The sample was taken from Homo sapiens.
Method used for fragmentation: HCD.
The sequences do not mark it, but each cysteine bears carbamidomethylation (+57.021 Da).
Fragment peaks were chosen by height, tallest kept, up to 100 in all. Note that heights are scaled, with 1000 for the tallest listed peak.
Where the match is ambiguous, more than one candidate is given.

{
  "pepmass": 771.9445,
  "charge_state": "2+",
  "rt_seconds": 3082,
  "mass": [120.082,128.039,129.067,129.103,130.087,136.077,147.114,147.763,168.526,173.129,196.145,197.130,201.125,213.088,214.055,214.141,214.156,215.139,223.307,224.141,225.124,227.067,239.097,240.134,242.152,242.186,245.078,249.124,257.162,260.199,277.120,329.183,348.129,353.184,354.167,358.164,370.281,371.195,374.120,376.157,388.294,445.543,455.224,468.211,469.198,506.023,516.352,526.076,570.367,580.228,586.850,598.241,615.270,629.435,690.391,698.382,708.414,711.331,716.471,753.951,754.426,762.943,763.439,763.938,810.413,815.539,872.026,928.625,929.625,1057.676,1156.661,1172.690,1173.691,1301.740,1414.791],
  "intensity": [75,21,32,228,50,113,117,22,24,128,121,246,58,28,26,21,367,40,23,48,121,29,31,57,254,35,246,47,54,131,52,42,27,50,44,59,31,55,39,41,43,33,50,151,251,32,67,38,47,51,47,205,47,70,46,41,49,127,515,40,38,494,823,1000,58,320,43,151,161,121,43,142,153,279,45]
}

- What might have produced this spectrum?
  #1 QLEDELVSLQKKL [99%]

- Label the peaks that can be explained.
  {"y2+": 260.199, "y3+": 388.294, "y4+": 516.352, "y5+": 629.435, "y6+": 716.471, "y7+": 815.539, "y8+": 928.625, "y9+": 1057.676, "y10+": 1172.690, "y10++": 586.850, "y11+": 1301.740, "b2+": 242.152, "b3+": 371.195, "b5+": 615.270, "y2-H2O+": 242.186, "y3-H2O+": 370.281, "b2-H2O+": 224.141, "b2-NH3+": 225.124, "b3-H2O+": 353.184, "b3-NH3+": 354.167, "b4-H2O+": 468.211, "b4-NH3+": 469.198, "b5-NH3+": 598.241, "b6-NH3+": 711.331, "a2+": 214.156, "precursor-H2O++": 762.943, "precursor-NH3++": 763.439, "int(SL-CO)": 173.129, "int(SL)": 201.125, "int(ED-H2O)": 227.067, "int(ED)": 245.078, "int(QK)": 257.162, "int(SLQ)": 329.183, "int(LED)": 358.164, "int(EDE)": 374.120, "precursor-NH3++ M+1": 763.938, "y8+ M+1": 929.625, "y10+ M+1": 1173.691}